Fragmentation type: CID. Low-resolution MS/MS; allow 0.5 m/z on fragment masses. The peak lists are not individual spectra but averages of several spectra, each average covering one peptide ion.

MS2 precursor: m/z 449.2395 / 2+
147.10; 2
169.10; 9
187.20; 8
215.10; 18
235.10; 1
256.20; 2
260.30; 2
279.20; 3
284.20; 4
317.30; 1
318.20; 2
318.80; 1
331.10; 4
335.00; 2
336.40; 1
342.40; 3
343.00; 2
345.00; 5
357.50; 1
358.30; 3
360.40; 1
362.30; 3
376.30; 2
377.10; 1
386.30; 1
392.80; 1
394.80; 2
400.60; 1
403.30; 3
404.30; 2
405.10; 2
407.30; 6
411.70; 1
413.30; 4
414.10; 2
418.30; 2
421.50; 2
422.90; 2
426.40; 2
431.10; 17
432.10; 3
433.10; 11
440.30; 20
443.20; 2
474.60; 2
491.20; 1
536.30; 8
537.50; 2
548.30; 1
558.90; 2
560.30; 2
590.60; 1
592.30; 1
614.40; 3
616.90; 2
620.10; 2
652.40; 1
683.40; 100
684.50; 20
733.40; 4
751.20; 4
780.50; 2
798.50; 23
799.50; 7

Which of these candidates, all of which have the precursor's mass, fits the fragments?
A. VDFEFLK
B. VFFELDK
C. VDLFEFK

A fits best.

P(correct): 99%
Fragment annotation:
a2: 187.20
b2: 215.10
y5^2: 342.40
b3: 362.30
y3: 407.30
prec-18^2: 440.30
y4: 536.30
y5: 683.40
y5 iso1: 684.50
b6-18: 733.40
y6-18: 780.50
y6: 798.50
y6 iso1: 799.50